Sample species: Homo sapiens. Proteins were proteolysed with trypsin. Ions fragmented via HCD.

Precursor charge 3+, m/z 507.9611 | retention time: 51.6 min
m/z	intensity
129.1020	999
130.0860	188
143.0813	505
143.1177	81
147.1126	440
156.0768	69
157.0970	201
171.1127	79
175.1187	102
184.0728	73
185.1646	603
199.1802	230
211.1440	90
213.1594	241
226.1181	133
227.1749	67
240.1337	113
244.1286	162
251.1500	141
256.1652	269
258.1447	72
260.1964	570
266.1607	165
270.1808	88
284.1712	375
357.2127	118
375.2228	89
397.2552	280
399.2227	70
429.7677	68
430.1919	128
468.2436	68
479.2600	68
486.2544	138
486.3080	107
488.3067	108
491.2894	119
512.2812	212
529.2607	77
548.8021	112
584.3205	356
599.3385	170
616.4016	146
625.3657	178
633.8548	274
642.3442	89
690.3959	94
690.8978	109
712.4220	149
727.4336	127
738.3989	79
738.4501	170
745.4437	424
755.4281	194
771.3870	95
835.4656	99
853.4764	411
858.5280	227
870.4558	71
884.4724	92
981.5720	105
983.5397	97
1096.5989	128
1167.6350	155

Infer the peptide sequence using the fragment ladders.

For precursor m/z 507.9611 and charge 3+: neutral mass 1520.861 Da.

y ions in order from the C-terminus, measured from water plus a proton (19.018):
y1 147.1126: +128.0948 = K
y2 284.1712: +137.0586 = H
y3 397.2552: +113.0840 = L/I
y4 512.2812: +115.0260 = D
y5 625.3657: +113.0845 = L/I
y6 738.4501: +113.0844 = L/I
y7 853.4764: +115.0263 = D
y8 981.5720: +128.0956 = K
y9 1096.5989: +115.0269 = D
y10 1167.6350: +71.0361 = A
Going from the last y ion to the whole peptide (MH+): 354.23 = an unresolved gap

b ions, from the N-terminus, starting at a proton (1.007):
b? 143.0813: +142.0740 = perhaps A + A
b? 256.1652: +113.0839 = L/I

b 256.1652 plus y 1167.6350 differs from the neutral mass plus two protons by 99.08 = V

These steps get as far as [142.0740 Da]LVADKDLLDLHK, leaving the gaps open. Read L as L or I.

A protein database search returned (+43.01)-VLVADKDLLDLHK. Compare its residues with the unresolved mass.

Gap 142.0740 -> (+43.01)-V (142.074)
Total: 1520.856 Da calculated, 1520.861 Da from the precursor.

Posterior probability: 0.99
Annotated peaks: 129.1020: y1-H2O | 143.0813: b1 | 147.1126: y1 | 853.4764: y7 | 284.1712: y2 | 584.3205: y10^2 | 397.2552: y3 | 633.8548: y11^2 | 256.1652: b2 | 512.2812: y4 | 130.0860: y1-NH3 | 625.3657: y5 | 738.4501: y6 | 266.1607: y2-H2O | 1167.6350: y10 | 430.1919: int. ADKD | 1096.5989: y9 | 491.2894: y8^2 | 357.2127: int. KDL | 548.8021: y9^2 | 690.8978: y12^2 13C | 981.5720: y8 | 835.4656: y7-H2O | 690.3959: y12^2 | 399.2227: int. LVAD | 479.2600: int. LDLH